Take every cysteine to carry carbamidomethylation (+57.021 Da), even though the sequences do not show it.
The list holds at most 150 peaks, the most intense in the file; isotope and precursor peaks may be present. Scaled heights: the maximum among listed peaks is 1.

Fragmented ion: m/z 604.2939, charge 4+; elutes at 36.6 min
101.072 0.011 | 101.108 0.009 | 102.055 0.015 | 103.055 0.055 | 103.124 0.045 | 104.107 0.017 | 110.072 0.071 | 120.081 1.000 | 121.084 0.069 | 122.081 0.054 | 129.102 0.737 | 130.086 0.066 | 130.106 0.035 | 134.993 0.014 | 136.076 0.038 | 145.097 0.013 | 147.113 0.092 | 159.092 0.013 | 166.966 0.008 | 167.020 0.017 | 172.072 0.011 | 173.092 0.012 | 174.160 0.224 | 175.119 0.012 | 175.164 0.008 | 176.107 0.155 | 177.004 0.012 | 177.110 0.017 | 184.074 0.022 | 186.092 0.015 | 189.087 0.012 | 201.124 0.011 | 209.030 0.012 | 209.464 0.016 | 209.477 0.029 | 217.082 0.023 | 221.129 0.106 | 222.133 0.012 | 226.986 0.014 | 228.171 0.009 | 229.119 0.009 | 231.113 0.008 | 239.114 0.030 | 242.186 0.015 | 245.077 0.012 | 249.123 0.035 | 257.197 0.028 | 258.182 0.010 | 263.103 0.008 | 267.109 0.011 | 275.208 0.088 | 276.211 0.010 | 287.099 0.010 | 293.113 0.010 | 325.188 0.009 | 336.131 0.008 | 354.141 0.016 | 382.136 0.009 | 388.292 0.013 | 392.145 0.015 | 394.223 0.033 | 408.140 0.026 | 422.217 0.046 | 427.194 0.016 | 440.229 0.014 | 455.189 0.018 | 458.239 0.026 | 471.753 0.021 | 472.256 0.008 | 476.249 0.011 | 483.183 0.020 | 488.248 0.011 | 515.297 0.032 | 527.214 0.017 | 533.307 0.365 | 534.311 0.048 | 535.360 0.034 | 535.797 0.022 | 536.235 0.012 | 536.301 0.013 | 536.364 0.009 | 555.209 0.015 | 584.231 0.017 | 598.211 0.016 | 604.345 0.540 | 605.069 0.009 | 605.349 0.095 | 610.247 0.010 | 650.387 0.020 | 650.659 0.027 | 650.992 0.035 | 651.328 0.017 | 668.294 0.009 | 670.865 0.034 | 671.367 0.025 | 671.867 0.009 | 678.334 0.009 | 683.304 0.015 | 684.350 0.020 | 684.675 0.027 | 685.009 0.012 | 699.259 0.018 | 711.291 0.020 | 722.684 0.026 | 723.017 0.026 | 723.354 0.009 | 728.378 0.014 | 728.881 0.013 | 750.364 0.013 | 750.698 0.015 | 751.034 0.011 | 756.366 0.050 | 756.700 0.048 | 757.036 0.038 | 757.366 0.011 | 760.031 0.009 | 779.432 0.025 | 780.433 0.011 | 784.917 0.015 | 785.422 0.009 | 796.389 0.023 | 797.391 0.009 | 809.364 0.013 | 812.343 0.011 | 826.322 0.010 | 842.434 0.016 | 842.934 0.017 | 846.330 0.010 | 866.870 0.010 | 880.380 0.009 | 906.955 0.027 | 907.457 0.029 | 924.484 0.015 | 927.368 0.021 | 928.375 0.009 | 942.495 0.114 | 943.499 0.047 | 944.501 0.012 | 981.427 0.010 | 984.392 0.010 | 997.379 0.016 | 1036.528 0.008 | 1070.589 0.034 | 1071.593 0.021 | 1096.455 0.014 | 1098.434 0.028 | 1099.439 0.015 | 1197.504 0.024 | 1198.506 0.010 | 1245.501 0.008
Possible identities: {"FTDTHEDLDGNVKYEDFIKK": 0.99}
Modifications: none | Formula: C108H160N26O37 | Calculated monoisotopic mass: 2413.1438 Da | Mass error: +1.1 ppm | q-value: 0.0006 | Order taken from the database: D3-T4, G10-N11
Identified fragments: 101.108 Imm-K; 102.055 Imm-E; 110.072 Imm-H; 120.081 Imm-F; 121.084 Imm-F isotope; 129.102 y1-H2O; 130.086 y1-NH3; 130.106 y1-H2O isotope; 136.076 Imm-Y; 147.113 y1; 172.072 internal GN; 189.087 internal TD-CO; 201.124 internal DL-CO; 217.082 internal TD; 221.129 a2; 222.133 a2 isotope; 228.171 internal VK; 229.119 internal DL; 231.113 b2-H2O; 239.114 internal TH; 242.186 internal IK; 245.077 internal ED; 249.123 b2; 257.197 y2-H2O; 258.182 y2-NH3; 263.103 internal DF; 267.109 internal HE; 275.208 y2; 276.211 y2 isotope; 287.099 internal DGN; 293.113 internal YE; 336.131 internal DTH-H2O; 354.141 internal DTH; 382.136 internal HED; 388.292 y3; 392.145 internal EDF; 408.140 internal YED; 455.189 internal TDTH; 471.753 y7(2+); 472.256 y7(2+) isotope; 483.183 internal DTHE; 535.360 y4; 535.797 y8(2+); 536.235 internal KYED; 536.301 y8(2+) isotope; 555.209 internal YEDF; 650.387 y5; 650.659 y16(3+); 650.992 y16(3+) isotope; 651.328 y16(3+) 2nd isotope; 670.865 y11(2+); 671.367 y11(2+) isotope; 671.867 y11(2+) 2nd isotope; 722.684 y18(3+); 723.017 y18(3+) isotope; 723.354 y18(3+) 2nd isotope; 728.378 y12(2+); 728.881 y12(2+) isotope; 756.366 y19(3+); 756.700 y19(3+) isotope; 757.036 y19(3+) 2nd isotope; 757.366 y19(3+) 3rd isotope; 779.432 y6; 780.433 y6 isotope; 784.917 y13(2+); 785.422 y13(2+) isotope; 809.364 b14-H2O(2+); 842.434 y14(2+); 842.934 y14(2+) isotope; 846.330 b7; 906.955 y15(2+); 907.457 y15(2+) isotope; 924.484 y7-H2O; 942.495 y7; 943.499 y7 isotope; 944.501 y7 2nd isotope; 1070.589 y8; 1071.593 y8 isotope; 1245.501 b11

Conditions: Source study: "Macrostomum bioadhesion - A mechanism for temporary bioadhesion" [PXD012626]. Sample origin: Macrostomum lignano. The sample: strain: DV1. Proteolysis was carried out with trypsin. Fragment spectra were generated by HCD and measured on Q Exactive.